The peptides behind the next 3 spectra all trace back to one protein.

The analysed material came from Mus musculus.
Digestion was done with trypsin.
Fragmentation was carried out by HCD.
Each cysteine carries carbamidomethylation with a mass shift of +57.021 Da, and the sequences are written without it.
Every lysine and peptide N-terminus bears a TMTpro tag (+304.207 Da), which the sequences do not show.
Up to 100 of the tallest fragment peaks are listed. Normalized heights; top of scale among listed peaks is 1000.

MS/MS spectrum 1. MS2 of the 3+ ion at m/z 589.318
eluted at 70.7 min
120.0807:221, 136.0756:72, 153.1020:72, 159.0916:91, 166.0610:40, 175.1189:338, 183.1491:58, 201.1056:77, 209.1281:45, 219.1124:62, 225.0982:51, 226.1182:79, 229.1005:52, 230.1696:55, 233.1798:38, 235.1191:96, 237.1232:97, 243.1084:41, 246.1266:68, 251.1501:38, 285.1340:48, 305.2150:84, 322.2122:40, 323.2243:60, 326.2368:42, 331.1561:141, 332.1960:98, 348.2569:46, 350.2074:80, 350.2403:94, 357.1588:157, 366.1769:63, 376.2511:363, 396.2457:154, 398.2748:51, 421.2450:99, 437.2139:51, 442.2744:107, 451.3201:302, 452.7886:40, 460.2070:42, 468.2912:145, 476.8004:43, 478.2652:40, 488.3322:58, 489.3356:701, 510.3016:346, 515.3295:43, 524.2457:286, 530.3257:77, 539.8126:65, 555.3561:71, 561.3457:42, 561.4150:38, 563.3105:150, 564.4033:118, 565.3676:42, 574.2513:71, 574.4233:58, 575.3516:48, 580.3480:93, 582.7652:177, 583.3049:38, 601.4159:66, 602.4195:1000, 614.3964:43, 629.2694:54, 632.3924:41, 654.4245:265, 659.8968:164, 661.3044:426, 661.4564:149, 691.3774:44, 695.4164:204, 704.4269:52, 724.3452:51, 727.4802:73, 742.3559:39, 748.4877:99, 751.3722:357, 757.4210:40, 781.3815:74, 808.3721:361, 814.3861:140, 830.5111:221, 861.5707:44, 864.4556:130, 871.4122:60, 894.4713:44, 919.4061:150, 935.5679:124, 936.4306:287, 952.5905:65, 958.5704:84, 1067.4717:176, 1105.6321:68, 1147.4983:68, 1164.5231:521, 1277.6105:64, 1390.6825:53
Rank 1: AILPMQFHSFDR - near certain
Ions assigned: 120.0807 imm F; 175.1189 y1; 201.1056 PM-CO internal; 219.1124 y3++; 225.0982 HS internal; 229.1005 PM internal; 285.1340 FH internal; 305.2150 cleaved tag; 331.1561 y5++; 348.2569 a1; 357.1588 PMQ internal; 376.2511 b1; 437.2139 y3; 460.2070 y7-NH3++; 489.3356 b2; 524.2457 y4; 574.2513 y9-NH3++; 574.4233 a3; 582.7652 y9++; 602.4195 b3; 661.3044 y5; 808.3721 y6; 830.5111 b5; 919.4061 y7-NH3; 936.4306 y7; 958.5704 b6; 1067.4717 y8; 1105.6321 b7; 1147.4983 y9-NH3; 1164.5231 y9; 1277.6105 y10; 1390.6825 y11

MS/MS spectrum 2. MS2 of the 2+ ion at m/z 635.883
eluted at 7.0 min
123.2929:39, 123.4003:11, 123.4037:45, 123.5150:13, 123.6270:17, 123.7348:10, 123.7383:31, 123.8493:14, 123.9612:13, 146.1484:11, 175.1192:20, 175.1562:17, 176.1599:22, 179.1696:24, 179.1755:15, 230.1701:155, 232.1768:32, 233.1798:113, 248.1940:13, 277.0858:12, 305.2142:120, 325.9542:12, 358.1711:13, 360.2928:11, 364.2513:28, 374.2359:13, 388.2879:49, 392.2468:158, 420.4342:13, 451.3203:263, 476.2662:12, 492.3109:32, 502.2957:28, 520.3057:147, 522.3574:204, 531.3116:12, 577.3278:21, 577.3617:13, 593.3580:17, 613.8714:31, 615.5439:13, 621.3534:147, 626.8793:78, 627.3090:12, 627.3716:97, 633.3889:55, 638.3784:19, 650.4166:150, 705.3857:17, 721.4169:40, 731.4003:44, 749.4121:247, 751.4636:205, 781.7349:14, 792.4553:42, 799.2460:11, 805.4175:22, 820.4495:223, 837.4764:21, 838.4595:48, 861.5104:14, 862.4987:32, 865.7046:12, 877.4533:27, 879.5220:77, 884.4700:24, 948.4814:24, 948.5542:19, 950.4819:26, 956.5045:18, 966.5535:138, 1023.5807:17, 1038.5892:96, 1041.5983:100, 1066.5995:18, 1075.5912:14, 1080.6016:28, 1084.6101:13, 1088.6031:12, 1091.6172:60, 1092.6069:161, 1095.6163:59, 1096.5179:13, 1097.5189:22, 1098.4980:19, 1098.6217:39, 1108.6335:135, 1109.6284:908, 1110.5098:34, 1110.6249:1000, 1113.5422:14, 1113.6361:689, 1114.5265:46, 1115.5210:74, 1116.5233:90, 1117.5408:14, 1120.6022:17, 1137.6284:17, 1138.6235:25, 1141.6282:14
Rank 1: SQTAGAK - very likely
Ions assigned: 305.2142 cleaved tag; 358.1711 QTAG internal; 364.2513 a1; 392.2468 b1; 451.3203 y1; 492.3109 a2; 502.2957 b2-H2O; 520.3057 b2; 522.3574 y2; 593.3580 a3; 621.3534 b3; 626.8793 precursor-H2O++; 627.3716 precursor-NH3++; 633.3889 y4-NH3; 650.4166 y4; 721.4169 a5; 731.4003 b5-H2O; 749.4121 b5; 751.4636 y5; 792.4553 a6; 820.4495 b6; 861.5104 y6-H2O; 862.4987 y6-NH3; 879.5220 y6

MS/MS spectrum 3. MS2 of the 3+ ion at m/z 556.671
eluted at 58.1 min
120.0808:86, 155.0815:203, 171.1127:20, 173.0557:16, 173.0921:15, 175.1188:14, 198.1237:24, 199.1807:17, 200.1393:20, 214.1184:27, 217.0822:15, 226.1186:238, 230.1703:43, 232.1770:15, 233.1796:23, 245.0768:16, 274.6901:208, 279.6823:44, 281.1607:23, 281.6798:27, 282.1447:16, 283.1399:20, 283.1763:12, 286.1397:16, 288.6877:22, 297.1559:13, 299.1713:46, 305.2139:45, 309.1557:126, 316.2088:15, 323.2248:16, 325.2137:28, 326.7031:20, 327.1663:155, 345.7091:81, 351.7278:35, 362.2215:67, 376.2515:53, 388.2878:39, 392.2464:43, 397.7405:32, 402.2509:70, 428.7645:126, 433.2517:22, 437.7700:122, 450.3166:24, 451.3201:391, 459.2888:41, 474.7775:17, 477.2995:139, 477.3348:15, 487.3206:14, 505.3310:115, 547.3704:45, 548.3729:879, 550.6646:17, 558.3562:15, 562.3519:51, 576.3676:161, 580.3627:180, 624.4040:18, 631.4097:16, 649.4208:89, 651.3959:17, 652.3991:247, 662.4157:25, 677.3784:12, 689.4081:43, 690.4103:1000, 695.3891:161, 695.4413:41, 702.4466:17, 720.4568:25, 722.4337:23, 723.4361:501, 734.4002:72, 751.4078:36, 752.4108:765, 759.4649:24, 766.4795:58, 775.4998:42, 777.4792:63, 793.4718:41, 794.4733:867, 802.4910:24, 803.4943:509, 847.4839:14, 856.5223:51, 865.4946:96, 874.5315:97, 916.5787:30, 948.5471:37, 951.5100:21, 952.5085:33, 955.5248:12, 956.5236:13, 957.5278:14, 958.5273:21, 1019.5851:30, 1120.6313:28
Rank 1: SIFAAPGATPK - near certain
Ions assigned: 120.0808 imm F; 155.0815 PG internal; 173.0921 AT internal; 226.1186 APG internal; 274.6901 y2++; 297.1559 AAPG internal; 305.2139 cleaved tag; 316.2088 y3-H2O++; 325.2137 y3++; 327.1663 PGAT internal; 351.7278 y4-H2O++; 392.2464 b1; 428.7645 y6-H2O++; 437.7700 y6++; 451.3201 y1; 477.3348 a2; 487.3206 b2-H2O; 505.3310 b2; 548.3729 y2; 550.6646 precursor-H2O+++; 624.4040 a3; 631.4097 y3-H2O; 649.4208 y3; 652.3991 b3; 695.4413 a4; 702.4466 y4-H2O; 720.4568 y4; 723.4361 b4; 759.4649 y5-H2O; 766.4795 a5; 777.4792 y5; 794.4733 b5; 856.5223 y6-H2O; 874.5315 y6; 948.5471 b7; 1019.5851 b8; 1120.6313 b9

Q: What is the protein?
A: Neurobeachin (Nbea, Q9EPN1).